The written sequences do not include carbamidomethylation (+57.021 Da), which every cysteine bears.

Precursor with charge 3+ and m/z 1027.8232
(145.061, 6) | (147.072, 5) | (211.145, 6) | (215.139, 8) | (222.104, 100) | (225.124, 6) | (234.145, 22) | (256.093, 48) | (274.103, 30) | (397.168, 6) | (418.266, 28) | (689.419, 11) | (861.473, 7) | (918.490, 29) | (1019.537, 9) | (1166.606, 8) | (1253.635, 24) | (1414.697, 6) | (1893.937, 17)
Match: GSEIGDFLTMHPGVNCISFTGGDTGIAISK
Match confidence: fairly high
Modified residues: only the fixed ones | Intensity explained: 65% | Bond coverage: 11 of 29 | Protein match: NADP-dependent glyceraldehyde-3-phosphate dehydrogenase (KK1_032683, A0A151RT76) | Location: 225-254 | Organism: Cajanus cajan | Stretches of unproven order: G1-S2, I4-H11, P12-I17, G22-D23, T24-I26, A27-I28, S29-K30
Explained peaks:
b2 145.06
internal-LT 215.14
y2 234.15
b3-H2O 256.09
b3 274.10
y4 418.27
y7 689.42
y9 861.47
y10 918.49
y11 1019.54
y12 1166.61
y13 1253.64
y19 1893.94

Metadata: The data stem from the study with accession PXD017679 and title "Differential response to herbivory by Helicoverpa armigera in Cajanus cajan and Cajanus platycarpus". Taxonomy: Cajanus cajan. Leaf proteomes of pod borer susceptible Cajanus cajan and resistant wild relative Cajanus platycarpus are compared after Helicoverpa armigera herbivory. The design likely includes control and herbivore-fed leaves at time points such as 96 h. Enzyme: trypsin. Instrument: Q Exactive HF.